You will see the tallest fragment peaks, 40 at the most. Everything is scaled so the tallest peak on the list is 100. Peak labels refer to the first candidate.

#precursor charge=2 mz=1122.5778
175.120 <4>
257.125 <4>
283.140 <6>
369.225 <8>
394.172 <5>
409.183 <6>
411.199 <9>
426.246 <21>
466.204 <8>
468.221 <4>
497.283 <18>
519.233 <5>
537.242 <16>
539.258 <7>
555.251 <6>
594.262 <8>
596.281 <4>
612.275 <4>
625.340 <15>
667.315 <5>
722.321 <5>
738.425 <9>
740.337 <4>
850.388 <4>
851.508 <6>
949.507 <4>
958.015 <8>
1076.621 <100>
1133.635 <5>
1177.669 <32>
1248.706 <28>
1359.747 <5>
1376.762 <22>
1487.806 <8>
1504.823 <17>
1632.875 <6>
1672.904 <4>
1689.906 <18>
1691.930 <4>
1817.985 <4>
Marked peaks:
175.120,y1
369.225,y3
426.246,y4
497.283,y5
625.340,y6
738.425,y7
851.508,y8
1076.621,y11
1177.669,y12
1248.706,y13
1376.762,y14
1504.823,y15
1632.875,y16
1689.906,y17
958.015,y20²⁺
555.251,b8
612.275,b9
740.337,b10
1359.747,y14-NH3
1487.806,y15-NH3
949.507,y20-NH3²⁺
409.183,b6-H2O
466.204,b7-H2O
537.242,b8-H2O
594.262,b9-H2O
722.321,b10-H2O
850.388,b11-H2O
257.125,internal QQ
283.140,internal GPGA
411.199,internal PGAGQ
539.258,internal PGAGQQ
Interpretation: GAGSGPGAGQQQATPGALLQAGPPR - near certain
Mods: none | Chemical formula: C94H154N32O32 | Calculated monoisotopic mass: 2243.1407 Da | Mass error: +0.2 ppm | Matched intensity: 91% | Source protein: U5 small nuclear ribonucleoprotein 40 kDa protein (SNRNP40, Q96DI7) | Location: 27-51 | Protein's organism: Homo sapiens | Precursor neutral mass: 2243.141 Da

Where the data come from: The sample derives from Homo sapiens. The sample: clinical group: histologically normal; time: fetal; material: ovary; extract: basic reversed-phase peptide fractionation; method: basic reversed-phase fractionation, LTQ Orbitrap Elite; fraction: 08. MS2 fragmentation method: HCD.